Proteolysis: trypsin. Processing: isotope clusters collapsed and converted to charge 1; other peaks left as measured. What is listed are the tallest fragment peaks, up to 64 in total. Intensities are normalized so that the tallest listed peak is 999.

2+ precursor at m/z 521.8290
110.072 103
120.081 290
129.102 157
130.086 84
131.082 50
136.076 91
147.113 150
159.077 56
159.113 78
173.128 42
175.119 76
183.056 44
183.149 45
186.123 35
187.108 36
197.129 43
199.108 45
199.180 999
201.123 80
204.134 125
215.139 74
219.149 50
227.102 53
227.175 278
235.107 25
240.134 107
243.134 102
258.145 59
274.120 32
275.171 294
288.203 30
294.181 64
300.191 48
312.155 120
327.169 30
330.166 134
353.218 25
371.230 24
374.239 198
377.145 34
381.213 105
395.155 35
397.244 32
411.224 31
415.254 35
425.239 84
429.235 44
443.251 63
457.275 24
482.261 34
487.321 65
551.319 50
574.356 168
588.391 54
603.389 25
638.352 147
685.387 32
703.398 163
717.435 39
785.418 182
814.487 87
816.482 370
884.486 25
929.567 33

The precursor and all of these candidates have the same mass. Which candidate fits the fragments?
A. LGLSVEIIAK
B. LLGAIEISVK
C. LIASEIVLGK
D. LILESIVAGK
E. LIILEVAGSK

D, that is, LILESIVAGK. b and y ions matched in the spectrum: 3 for A, 4 for B, 5 for C, 10 for D and 5 for E.

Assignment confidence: very high
Matched peaks:
y1-H2O	129.10
y1-NH3	130.09
y1	147.11
internal SI-CO	173.13
y2-H2O	186.12
y2-NH3	187.11
a2	199.18
internal SI	201.12
y2	204.13
internal LE-CO	215.14
b2	227.18
internal LE	243.13
y3-NH3	258.15
y3	275.17
internal SIV	300.19
internal LES-H2O	312.16
internal LES	330.17
internal SIVA	371.23
y4	374.24
internal ESIV	429.24
internal ILES	443.25
y5	487.32
y6	574.36
y7-H2O	685.39
y7	703.40
y8	816.48
y9	929.57